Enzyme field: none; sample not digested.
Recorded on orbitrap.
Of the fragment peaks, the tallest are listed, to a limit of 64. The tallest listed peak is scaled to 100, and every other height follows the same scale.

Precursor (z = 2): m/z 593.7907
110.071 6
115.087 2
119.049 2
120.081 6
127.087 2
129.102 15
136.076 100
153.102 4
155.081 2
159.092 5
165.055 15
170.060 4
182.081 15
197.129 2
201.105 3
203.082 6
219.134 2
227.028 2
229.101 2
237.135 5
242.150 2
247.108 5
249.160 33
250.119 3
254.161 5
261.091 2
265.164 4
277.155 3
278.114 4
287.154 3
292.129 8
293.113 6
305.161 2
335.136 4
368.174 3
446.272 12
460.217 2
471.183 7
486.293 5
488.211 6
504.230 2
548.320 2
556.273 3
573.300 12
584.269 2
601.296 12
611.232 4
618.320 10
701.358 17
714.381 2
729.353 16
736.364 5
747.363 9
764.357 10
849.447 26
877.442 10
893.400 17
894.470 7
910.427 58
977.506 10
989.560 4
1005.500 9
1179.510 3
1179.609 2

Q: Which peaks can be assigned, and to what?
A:
182.081,y1+ +Y
910.427,y7+
277.155,b2+ +YL
764.357,b6+
877.442,b7+ +L
1005.500,b8+ +Q
292.129,y2-H2O+
293.113,y2-NH3+
893.400,y7-NH3+
249.160,a2+
736.364,a6+
849.447,a7+
977.506,a8+
242.150,int. LQ
254.161,int. PR
488.211,int. PRMC
601.296,int. PRMCL
729.353,int. PRMCLQ
136.076,Y immonium

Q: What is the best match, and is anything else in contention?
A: YLPRMCLQY (prob. 98%)